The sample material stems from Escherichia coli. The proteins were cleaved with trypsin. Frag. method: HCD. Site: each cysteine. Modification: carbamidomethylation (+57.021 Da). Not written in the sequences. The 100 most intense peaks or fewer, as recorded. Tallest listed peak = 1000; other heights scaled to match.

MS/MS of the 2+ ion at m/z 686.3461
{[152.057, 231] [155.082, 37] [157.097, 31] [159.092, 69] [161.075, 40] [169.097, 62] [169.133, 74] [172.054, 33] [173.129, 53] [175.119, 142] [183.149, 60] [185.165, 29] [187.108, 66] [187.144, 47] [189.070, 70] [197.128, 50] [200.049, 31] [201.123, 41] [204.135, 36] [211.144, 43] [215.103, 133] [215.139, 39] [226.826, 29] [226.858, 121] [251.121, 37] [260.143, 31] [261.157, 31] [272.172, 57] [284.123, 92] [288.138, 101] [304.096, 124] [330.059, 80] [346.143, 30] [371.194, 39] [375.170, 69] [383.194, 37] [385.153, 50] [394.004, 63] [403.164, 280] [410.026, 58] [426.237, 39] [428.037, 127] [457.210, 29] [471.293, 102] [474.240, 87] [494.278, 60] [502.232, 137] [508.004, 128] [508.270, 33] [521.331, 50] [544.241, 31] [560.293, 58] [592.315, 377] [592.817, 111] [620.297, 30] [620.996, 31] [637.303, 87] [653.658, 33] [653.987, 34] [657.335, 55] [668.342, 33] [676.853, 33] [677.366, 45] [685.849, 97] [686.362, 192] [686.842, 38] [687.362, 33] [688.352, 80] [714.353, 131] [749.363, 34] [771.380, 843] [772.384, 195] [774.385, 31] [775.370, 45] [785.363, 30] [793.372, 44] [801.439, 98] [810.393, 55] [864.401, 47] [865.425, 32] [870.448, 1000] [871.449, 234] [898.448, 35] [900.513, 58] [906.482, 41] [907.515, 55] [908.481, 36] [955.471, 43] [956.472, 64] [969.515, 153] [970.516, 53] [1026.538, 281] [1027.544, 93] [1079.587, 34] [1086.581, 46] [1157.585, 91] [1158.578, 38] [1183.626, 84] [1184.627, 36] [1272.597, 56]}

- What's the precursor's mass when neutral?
  The value is 1370.678 Da, the product of (m/z − 1.00728) and 2.

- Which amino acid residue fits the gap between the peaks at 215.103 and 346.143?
  Observed 131.040, residue mass 131.040, matched to methionine (M).

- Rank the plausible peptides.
  VDMGVVGGYGYVR
Est. probability: 90%

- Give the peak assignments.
  157.10: int(GV)
161.08: int(MG-28)
175.12: y1
187.11: a2
189.07: int(MG)
215.10: b2
288.14: int(MGV)
304.10: int(DMG)
346.14: b3
375.17: a4
385.15: b4-18
403.16: b4
474.24: a5
502.23: b5
657.34: y5
714.35: y6
771.38: y7
772.38: y7 isotope
870.45: y8
871.45: y8 isotope
969.52: y9
970.52: y9 isotope
1026.54: y10
1027.54: y10 isotope
1157.59: y11
1272.60: y12